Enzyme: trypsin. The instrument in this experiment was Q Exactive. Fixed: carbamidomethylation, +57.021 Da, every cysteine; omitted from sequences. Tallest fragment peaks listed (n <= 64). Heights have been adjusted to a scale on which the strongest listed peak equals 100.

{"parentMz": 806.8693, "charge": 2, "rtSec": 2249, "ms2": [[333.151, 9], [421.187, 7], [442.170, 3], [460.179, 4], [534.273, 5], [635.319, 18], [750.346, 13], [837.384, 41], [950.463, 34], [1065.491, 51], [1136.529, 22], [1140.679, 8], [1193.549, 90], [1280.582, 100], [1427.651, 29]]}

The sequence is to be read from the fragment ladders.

Precursor record: m/z 806.8693 | charge 2+ | neutral mass 1611.724 Da.

y series, read from the C-terminus, starting from water plus a proton (19.018):
y? 421.187: +402.169 = an unresolved gap
y? 534.273: +113.086 = L/I
y? 635.319: +101.046 = T
y? 750.346: +115.027 = D
y? 837.384: +87.038 = S
y? 950.463: +113.079 = L/I
y? 1065.491: +115.028 = D
y? 1136.529: +71.038 = A
y? 1193.549: +57.020 = G
y? 1280.582: +87.033 = S
y? 1427.651: +147.069 = F
Gap from the last y ion to MH+: 185.08 = perhaps A + N, or G + Q (order unknown)

Sequence with mass gaps: <gap 185.08>FSGADLSDTL<gap 402.169>. L = Leu or Ile.

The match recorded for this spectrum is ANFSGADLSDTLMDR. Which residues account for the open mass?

- AN: calculated 185.080, observed 185.08
- MDR: calculated 402.169, observed 402.169
Calculated mass 1611.720 Da; observed 1611.724 Da.

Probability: 99%
Peak assignments:
- y3, 421.187
- y4, 534.273
- y5, 635.319
- y6, 750.346
- y7, 837.384
- y8, 950.463
- y9, 1065.491
- y10, 1136.529
- y11, 1193.549
- y12, 1280.582
- y13, 1427.651
- b5-NH3, 460.179